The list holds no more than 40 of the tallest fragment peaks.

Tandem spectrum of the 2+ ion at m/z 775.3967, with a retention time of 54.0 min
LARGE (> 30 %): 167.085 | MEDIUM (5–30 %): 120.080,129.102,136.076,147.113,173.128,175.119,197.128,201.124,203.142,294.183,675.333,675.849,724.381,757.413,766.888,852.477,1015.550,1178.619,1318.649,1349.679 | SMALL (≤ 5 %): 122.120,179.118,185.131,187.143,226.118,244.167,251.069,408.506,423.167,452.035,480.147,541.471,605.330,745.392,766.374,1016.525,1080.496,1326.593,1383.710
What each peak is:
mz,ion
147.11,y1+ +K
294.18,y2+ +F
724.38,y5+ +PWF
852.48,y6+ +K
1015.55,y7+ +Y
1178.62,y8+ +Y
1349.68,y10+ +GN
675.33,y10++
201.12,b2+ +SI
129.10,y1-H2O+
173.13,a2+
766.89,parent-NH3++
120.08,immonium F
136.08,immonium Y
Peptide matches: {"SIGNYYKPWFFK": 0.99}
PTMs: none; Elemental formula: C79H104N16O17; Explained intensity: 40%; Bonds covered: 7 of 11; Source protein: Delta(24)-sterol reductase (DHCR24, Q15392); Protein's organism: Homo sapiens; Specificity: one end was not made by the enzyme; Residues whose order the peaks leave open: S1-I2, G3-N4, P8-F10

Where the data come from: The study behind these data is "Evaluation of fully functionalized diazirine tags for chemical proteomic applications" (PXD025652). The specimen is from Homo sapiens. The protease here was trypsin. Instrument used: Orbitrap Fusion Lumos. Fragmentation used: HCD.